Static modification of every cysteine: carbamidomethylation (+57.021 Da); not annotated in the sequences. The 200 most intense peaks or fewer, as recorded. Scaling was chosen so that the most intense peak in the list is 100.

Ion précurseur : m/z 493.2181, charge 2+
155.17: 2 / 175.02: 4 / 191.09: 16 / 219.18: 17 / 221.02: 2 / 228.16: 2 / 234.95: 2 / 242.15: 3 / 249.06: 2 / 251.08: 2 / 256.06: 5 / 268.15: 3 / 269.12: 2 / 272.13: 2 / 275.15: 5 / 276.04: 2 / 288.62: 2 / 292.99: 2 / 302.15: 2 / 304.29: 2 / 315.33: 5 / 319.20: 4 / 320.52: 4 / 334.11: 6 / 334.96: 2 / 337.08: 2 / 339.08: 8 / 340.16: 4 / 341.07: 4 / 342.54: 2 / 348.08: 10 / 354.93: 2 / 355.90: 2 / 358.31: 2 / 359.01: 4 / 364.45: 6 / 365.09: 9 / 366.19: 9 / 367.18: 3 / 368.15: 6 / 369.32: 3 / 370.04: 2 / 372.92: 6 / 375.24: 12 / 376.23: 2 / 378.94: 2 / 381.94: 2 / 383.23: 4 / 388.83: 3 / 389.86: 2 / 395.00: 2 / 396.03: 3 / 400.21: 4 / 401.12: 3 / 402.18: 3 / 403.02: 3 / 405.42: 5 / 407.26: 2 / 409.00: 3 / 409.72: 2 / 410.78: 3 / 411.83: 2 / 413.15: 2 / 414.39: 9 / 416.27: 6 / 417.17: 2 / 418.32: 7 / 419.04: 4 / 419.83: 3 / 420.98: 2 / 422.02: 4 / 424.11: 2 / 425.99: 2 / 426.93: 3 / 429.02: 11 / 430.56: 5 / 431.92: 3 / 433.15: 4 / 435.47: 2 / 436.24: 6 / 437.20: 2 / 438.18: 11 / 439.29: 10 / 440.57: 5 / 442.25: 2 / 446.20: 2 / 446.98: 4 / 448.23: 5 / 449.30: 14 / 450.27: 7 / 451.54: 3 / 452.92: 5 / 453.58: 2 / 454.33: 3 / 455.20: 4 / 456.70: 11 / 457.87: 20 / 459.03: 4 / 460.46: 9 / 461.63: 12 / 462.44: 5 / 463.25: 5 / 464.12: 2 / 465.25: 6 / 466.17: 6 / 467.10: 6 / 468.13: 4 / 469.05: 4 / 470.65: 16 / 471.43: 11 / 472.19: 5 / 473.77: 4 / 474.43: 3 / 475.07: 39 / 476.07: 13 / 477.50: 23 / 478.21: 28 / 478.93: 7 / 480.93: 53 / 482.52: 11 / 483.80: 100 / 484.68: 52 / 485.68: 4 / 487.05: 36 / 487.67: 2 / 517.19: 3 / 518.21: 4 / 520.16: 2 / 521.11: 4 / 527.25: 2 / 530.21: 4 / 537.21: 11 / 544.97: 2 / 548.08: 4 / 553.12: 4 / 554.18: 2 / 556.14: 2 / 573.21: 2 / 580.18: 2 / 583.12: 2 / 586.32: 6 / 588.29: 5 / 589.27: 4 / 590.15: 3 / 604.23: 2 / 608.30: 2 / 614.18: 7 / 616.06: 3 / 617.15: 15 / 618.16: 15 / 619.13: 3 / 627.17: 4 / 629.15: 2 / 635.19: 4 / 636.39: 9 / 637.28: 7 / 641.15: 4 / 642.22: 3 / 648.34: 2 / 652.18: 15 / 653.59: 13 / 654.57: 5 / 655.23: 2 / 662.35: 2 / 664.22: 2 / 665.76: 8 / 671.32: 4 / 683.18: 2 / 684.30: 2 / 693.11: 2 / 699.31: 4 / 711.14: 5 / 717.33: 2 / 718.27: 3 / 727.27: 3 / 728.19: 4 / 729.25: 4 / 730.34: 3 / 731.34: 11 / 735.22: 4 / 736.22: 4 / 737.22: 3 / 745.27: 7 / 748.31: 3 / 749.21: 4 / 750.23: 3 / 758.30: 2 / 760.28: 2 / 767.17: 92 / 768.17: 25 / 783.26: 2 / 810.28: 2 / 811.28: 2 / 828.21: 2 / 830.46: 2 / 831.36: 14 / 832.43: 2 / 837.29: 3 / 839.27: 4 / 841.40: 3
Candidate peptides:
#1 AFDDVM(+31.99)AGK, probability 0.90
Modifications: dioxidation on M6 | Formula: C41H64N10O16S | Error: -0.6 ppm | Intensity explained: 24% | Bond coverage: 7 of 8 | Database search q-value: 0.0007 | Protein match: Thiol:disulfide interchange protein DsbC (dsbC, P0AEG7) | Residues: 168-176 | Precursor neutral mass: 984.422 Da | Order taken from the database: A7-G8
Fragment matches: 275.15 -> y3; 438.18 -> y4; 537.21 -> y5; 652.18 -> y6; 767.17 -> y7; 457.87 -> y8^2+; 219.18 -> b2; 334.11 -> b3; 839.27 -> b8; 191.09 -> a2; 483.80 -> precursor-H2O^2+; 768.17 -> y7 13C

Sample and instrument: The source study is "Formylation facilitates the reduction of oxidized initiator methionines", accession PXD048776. The biological material was derived from Escherichia coli. Sample conditions: method: C18 nanoLC, Orbitrap Fusion Lumos, positive mode, DDA CID. Proteolytic enzyme: trypsin. Note that fragmentation was by CID. Fragments were measured at unit resolution, so match them within 0.5 m/z.